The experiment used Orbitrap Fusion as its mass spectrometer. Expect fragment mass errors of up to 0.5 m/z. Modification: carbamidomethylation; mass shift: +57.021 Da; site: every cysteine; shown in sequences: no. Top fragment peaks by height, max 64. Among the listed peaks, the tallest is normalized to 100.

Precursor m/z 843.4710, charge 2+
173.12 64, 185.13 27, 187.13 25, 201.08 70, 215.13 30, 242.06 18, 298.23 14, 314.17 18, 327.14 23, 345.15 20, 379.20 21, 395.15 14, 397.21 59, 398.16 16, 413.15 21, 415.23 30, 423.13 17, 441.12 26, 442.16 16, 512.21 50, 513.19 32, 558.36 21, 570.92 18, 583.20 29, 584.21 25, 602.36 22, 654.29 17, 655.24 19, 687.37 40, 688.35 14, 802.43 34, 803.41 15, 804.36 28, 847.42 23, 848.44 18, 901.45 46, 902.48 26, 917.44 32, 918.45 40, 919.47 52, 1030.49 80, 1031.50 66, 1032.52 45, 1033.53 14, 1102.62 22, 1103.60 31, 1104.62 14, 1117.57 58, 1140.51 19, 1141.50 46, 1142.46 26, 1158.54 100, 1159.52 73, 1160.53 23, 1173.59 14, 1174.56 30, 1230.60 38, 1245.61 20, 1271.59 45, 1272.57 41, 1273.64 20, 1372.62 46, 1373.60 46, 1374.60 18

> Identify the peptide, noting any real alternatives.
SLLTIQEVDEFLLR[Label:13C(6)15N(4)] (very strong)

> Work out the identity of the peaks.
173.12 a2; 185.13 y1; 201.08 b2; 298.23 y2; 314.17 b3; 397.21 b4-H2O; 398.16 b4-H2O M+1; 415.23 b4; 558.36 y4; 570.92 y9-H2O²⁺; 687.37 y5; 688.35 y5 M+1; 802.43 y6; 803.41 y6 M+1; 901.45 y7; 902.48 y7 M+1; 1030.49 y8; 1031.50 y8 M+1; 1140.51 y9-H2O; 1158.54 y9; 1159.52 y9 M+1; 1271.59 y10; 1272.57 y10 M+1; 1372.62 y11; 1373.60 y11 M+1

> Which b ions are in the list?
b2, b3 and b4.

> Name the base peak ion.
m/z 1158.54 = y9; the last 9 residues (QEVDEFLLR), charge 1+.